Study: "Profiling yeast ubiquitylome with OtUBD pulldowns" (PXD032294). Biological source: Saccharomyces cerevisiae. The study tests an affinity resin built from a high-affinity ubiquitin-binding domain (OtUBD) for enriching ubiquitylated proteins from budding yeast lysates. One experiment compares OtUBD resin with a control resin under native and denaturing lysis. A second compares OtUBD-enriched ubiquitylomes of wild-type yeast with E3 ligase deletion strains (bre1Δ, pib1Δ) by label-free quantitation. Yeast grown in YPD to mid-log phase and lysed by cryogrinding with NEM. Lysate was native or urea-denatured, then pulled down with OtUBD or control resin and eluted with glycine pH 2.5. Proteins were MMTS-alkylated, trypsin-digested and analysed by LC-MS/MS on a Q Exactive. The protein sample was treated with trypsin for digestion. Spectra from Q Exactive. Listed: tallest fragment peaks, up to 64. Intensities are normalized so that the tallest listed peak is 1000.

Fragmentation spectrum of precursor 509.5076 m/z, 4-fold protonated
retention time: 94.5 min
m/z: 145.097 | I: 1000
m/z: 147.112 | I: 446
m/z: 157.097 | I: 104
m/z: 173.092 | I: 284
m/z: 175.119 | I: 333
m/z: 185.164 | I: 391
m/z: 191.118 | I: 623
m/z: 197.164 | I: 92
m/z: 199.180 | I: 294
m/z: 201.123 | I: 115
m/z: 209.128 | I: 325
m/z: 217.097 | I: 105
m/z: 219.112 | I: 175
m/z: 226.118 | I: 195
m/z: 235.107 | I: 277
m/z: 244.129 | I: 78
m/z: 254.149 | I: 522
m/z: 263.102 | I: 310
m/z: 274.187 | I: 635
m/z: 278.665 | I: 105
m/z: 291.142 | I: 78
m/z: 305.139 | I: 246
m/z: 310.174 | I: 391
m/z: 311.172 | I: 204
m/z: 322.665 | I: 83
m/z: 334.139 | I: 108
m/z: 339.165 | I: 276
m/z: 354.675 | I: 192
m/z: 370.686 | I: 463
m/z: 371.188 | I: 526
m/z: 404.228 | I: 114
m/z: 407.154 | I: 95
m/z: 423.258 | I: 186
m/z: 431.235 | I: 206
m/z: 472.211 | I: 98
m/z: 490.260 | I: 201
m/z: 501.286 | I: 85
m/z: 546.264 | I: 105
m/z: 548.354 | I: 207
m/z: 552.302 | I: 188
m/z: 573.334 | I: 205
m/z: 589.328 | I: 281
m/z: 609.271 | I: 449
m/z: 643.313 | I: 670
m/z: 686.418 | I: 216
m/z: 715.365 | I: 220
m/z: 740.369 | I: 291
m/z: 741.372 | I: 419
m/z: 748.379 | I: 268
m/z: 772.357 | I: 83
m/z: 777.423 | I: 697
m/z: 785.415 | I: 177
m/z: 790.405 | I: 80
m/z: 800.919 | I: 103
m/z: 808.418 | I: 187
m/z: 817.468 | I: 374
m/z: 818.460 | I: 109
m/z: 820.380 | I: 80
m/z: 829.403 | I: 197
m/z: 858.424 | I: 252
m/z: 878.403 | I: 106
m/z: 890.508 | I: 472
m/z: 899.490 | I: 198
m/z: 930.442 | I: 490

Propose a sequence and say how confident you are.
TAFDADKDKITNYELYK (0.99)

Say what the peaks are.
147.112	y(1)
310.174	y(2)
423.258	y(3)
552.302	y(4)
715.365	y(5)
829.403	y(6)
930.442	y(7)
800.919	y(13)++
858.424	y(14)++
173.092	b(2)
145.097	a(2)
334.139	int. AFD
407.154	int. NYE